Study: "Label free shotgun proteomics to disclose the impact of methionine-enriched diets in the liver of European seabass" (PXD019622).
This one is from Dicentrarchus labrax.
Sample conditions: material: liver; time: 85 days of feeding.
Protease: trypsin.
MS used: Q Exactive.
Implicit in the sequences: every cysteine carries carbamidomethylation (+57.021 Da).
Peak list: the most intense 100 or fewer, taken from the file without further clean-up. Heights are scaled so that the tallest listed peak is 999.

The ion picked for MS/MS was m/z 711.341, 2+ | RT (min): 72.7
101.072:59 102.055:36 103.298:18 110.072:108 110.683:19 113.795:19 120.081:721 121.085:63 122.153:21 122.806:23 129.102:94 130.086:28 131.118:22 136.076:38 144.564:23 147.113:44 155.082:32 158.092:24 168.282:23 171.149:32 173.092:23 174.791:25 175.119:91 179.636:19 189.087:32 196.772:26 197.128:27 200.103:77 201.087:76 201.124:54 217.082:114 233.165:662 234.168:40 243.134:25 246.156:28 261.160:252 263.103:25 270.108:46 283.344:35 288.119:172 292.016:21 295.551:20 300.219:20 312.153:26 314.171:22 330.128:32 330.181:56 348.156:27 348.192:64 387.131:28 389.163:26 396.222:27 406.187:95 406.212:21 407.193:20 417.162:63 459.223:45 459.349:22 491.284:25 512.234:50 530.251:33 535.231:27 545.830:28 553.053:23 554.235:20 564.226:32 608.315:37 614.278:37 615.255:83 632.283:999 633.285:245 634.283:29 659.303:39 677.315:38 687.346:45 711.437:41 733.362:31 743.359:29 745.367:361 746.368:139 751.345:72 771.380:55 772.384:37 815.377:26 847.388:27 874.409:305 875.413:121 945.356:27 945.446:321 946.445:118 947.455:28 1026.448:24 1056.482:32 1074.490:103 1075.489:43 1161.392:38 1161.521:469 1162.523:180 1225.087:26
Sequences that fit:
* FLSEAELPECAR - 0.99
Modified residues: only the fixed ones
Elemental formula: C61H96N16O21S
Monoisotopic mass: 1420.6657 Da
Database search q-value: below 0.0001
From protein: Ubiquitin-like domain-containing protein (ddi2, A0A8C4NZQ8)
Order not fixed by the main ion series: F1-L2
Interpreted peaks:
y5 632.283
F immonium 120.081
a2 233.165
y10 1161.521
y6 745.367
y8 945.446
y7 874.409
b2 261.160
y5 13C 633.285
y10 13C 1162.523
SEA internal 288.119
y6 13C 746.368
y7 13C 875.413
y8 13C 946.445
SE internal 217.082
y9 1074.490
y3 406.187
y1 175.119
y5-17 615.255
EA internal 201.087
b3 348.192
SEAE internal 417.162
F immonium 13C 121.085
b3-18 330.181
LS internal 201.124
SEA-18 internal 270.108
b4-18 459.223
y9 13C 1075.489
a2 13C 234.168
b6-18 659.303
b6 677.315
E immonium 102.055
EAE internal 330.128
y9-18 1056.482
SE-28 internal 189.087
y5 13C2 634.283
y8 13C2 947.455
PEC internal 387.131
y2 246.156
y4 535.231
y3-17 389.163
EL internal 243.134
y1-17 158.092
EA-28 internal 173.092
AEL internal 314.171
y3 13C 407.193